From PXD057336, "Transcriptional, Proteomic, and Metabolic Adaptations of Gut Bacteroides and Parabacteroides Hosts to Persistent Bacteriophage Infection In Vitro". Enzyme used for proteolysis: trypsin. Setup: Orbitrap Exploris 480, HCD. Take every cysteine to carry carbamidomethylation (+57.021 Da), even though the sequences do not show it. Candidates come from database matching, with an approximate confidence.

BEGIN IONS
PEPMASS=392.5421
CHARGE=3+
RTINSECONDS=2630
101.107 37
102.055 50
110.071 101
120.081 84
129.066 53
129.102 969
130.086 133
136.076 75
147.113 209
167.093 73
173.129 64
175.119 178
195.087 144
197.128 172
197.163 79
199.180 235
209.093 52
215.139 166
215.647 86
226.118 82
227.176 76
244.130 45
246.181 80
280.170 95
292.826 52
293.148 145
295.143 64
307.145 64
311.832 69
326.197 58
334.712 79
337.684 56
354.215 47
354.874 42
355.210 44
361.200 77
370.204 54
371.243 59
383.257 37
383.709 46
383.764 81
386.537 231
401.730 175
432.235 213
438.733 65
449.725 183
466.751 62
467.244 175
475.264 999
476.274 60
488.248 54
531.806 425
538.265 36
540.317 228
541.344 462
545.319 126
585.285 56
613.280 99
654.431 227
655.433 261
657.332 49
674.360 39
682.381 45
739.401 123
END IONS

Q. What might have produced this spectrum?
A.
* EIGHGHLAWR [high, 99%]

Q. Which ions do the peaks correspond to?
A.
a1: 102.055
imm. H: 110.071
y1: 175.119
a2: 215.139
y7 3+: 292.826
b6-H2O 2+: 307.145
y8 3+: 311.832
y2: 361.200
y6 2+: 370.204
prec-H2O 3+: 386.537
y3: 432.235
y7 2+: 438.733
y8 2+: 467.244
y4: 545.319
b6-H2O: 613.280
y5: 682.381
y6: 739.401